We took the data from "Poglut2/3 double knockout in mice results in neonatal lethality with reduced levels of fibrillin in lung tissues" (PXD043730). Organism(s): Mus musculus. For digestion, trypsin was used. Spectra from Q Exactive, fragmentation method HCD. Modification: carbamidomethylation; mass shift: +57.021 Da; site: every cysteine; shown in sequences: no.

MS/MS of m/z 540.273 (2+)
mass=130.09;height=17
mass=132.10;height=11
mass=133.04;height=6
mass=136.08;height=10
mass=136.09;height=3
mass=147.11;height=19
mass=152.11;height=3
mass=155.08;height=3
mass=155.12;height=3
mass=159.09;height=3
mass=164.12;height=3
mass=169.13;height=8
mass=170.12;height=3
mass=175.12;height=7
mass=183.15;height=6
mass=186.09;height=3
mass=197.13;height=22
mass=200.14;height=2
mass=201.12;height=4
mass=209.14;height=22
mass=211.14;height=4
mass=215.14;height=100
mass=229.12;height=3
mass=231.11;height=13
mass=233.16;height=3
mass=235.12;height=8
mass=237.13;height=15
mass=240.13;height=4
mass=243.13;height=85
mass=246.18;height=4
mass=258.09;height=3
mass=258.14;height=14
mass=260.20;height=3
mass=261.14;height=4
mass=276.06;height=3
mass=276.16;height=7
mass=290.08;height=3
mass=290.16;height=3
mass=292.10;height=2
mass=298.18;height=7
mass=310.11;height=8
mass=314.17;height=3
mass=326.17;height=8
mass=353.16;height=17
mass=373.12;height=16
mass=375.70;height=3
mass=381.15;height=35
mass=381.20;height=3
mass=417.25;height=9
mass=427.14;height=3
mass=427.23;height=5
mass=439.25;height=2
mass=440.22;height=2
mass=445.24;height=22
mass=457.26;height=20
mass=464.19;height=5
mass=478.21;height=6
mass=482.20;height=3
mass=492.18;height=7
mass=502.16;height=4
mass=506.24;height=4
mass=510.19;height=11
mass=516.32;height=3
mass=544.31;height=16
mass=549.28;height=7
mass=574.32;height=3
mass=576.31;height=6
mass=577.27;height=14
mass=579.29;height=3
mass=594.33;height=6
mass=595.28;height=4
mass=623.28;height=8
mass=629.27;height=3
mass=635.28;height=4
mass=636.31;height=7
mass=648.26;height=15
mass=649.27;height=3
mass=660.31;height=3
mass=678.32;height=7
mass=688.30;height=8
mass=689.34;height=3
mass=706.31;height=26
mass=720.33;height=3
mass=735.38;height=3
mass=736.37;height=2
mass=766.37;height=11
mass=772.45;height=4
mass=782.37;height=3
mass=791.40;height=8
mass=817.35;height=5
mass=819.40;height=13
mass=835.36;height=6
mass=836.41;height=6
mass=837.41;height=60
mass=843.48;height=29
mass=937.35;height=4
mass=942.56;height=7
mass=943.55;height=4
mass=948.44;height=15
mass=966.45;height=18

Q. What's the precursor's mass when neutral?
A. It is 1078.531 Da, since (m/z − 1.00728) × 2 gives that value.

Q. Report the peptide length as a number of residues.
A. It contains 10 residues.

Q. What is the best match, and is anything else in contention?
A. LEAGDHPVEL [99%]

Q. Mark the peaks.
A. {"y1": 132.10, "a2": 215.14, "b2": 243.13, "y2": 261.14, "internal-GDH": 310.11, "b3": 314.17, "internal-PVE": 326.17, "internal-AGDH": 381.15, "y4-H2O": 439.25, "y4": 457.26, "y5-H2O": 576.31, "y5": 594.33, "a6": 595.28, "b6": 623.28, "b7": 720.33, "y7": 766.37, "b8": 819.40, "y8": 837.41, "b9": 948.44, "y9": 966.45}